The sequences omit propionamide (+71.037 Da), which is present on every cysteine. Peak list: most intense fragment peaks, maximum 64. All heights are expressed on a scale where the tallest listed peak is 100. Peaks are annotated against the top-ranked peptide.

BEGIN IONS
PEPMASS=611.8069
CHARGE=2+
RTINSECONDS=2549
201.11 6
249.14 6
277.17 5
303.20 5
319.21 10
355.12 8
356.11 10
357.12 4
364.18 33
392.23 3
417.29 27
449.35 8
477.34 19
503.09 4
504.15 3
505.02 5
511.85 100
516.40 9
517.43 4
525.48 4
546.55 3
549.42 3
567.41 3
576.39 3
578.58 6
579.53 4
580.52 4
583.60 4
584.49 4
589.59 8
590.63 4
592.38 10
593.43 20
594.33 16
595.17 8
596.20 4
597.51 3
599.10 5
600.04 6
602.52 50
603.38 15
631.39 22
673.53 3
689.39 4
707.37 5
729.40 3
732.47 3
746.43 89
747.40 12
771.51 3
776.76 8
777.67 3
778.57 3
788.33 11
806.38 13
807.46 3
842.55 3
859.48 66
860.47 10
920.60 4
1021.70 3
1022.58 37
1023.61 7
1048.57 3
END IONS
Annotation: [(303.20, "y2"), (417.29, "y3"), (516.40, "y4"), (631.39, "y5"), (746.43, "y6"), (859.48, "y7"), (1022.58, "y8"), (511.85, "y8++"), (201.11, "b2"), (364.18, "b3"), (477.34, "b4"), (592.38, "b5"), (707.37, "b6"), (806.38, "b7"), (920.60, "b8"), (1048.57, "b9"), (729.40, "y6-NH3"), (842.55, "y7-NH3"), (689.39, "b6-H2O"), (449.35, "a4"), (602.52, "precursor-H2O++"), (517.43, "y4 M+1"), (747.40, "y6 M+1"), (807.46, "b7 M+1"), (860.47, "y7 M+1"), (1023.61, "y8 M+1")]
First choice: SLYIDDVNQR, confident
PTMs: none; Molecular formula: C52H83N15O19; Monoisotopic mass: 1221.5990 Da; Mass error: +0.2 ppm; Explained intensity: 71%; Bonds covered: 8 of 9; Protein: Aldehyde-alcohol dehydrogenase (adhE1, Q184F6); Taxon: Clostridioides difficile; Precursor neutral mass: 1221.599 Da

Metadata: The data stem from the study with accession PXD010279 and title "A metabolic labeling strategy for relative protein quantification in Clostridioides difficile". Species sampled: Clostridioides difficile 630. Experimental condition: strain: 630Δerm; material: cells; extract: cytosolic protein fraction; medium: brain heart infusion (BHI) complex medium; time: late exponential phase; internal standard: 15N-labelled cells grown on 15N-CDCM. Digested with trypsin. Mass spectrometer LTQ Orbitrap Velos, fragmentation CID. Fragment masses are of low resolution, good to about 0.5 m/z.